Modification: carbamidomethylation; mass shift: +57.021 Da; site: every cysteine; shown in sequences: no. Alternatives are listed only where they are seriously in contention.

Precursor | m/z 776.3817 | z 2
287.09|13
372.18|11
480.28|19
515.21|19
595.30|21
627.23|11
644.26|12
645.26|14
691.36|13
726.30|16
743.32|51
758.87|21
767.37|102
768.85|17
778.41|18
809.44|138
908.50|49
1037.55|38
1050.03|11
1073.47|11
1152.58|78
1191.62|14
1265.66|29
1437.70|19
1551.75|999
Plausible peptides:
#1 NGDLDEVK(+86.04)DYVAK | 0.90
Theoretical neutral mass: 1550.7464 Da
Mass error: +1.6 ppm
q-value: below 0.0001
Organism: Mus musculus
Measured neutral mass: 1550.749 Da
Fragment assignments:
| m/z | ion |
|---|---|
| 287.09 | b3 |
| 480.28 | y4 |
| 515.21 | b5 |
| 595.30 | y5 |
| 627.23 | b6-NH3 |
| 644.26 | b6 |
| 743.32 | b7 |
| 767.37 | precursor-H2O^2 |
| 809.44 | y6 |
| 908.50 | y7 |
| 1037.55 | y8 |
| 1152.58 | y9 |
| 1265.66 | y10 |
| 1437.70 | y12 |
| 1551.75 | precursor |

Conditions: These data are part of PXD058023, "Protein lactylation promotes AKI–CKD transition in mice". The material is from Mus musculus. Recorded for this sample: material: kidney. The protease used was trypsin. The instrument used was timsTOF Pro. Charge deconvolution was applied to those fragments whose charge was readable.